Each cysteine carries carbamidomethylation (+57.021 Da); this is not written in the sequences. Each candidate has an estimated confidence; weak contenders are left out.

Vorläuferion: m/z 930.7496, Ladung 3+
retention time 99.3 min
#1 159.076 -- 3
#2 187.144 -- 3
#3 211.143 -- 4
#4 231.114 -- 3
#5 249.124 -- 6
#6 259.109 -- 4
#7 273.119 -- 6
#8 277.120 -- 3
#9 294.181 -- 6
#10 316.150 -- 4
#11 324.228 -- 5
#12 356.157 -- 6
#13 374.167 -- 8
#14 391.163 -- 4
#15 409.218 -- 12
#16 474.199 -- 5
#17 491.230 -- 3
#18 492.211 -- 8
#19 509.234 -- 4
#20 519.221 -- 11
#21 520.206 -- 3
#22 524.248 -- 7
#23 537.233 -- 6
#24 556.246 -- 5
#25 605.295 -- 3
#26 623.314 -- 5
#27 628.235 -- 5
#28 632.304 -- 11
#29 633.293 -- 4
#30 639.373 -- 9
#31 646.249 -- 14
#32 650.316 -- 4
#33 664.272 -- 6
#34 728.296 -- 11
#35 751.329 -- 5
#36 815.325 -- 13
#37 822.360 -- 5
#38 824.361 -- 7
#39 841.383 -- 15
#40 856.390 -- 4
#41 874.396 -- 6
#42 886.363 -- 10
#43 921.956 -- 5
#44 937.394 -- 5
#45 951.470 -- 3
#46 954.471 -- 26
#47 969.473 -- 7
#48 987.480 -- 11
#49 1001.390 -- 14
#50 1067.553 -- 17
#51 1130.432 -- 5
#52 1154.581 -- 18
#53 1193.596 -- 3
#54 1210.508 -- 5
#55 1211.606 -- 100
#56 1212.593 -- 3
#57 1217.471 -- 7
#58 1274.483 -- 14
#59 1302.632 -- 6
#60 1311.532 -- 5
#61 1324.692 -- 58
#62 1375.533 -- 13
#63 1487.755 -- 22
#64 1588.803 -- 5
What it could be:
1. EFGGDGTPLILSDITGSEDASGDM[Oxidation]DFK, secure, 99%
Molecular formula: C118H180N28O48S
Intensity explained: 32%
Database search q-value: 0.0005
Observed mass: 2789.227 Da
Fragment matches:
mz,ion
249.124,a(2)
259.109,b(2)-H2O
277.120,b(2)
294.181,y(2)
316.150,int. LSD
324.228,int. PLI
391.163,b(4)
556.246,y(4)
639.373,int. PLILSD
646.249,b(7)-H2O
728.296,y(6)
751.329,y(7)-CH4SO
815.325,y(7)
822.360,y(8)-CH4SO
856.390,b(9)-H2O
874.396,b(9)
886.363,y(8)
937.394,y(9)-CH4SO
969.473,b(10)-H2O
987.480,b(10)
1001.390,y(9)
1130.432,y(10)
1217.471,y(11)
1274.483,y(12)
1302.632,b(13)
1311.532,y(13)-CH4SO
1375.533,y(13)

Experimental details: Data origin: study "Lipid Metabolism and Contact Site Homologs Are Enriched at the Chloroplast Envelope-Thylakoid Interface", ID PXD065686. Sample source (organism): Lathyrus oleraceus. Sample details: material: chloroplast membrane fraction; extract: sucrose gradient membrane fraction, in-gel tryptic digest. Digestion was done with trypsin. Data acquired on Orbitrap Eclipse.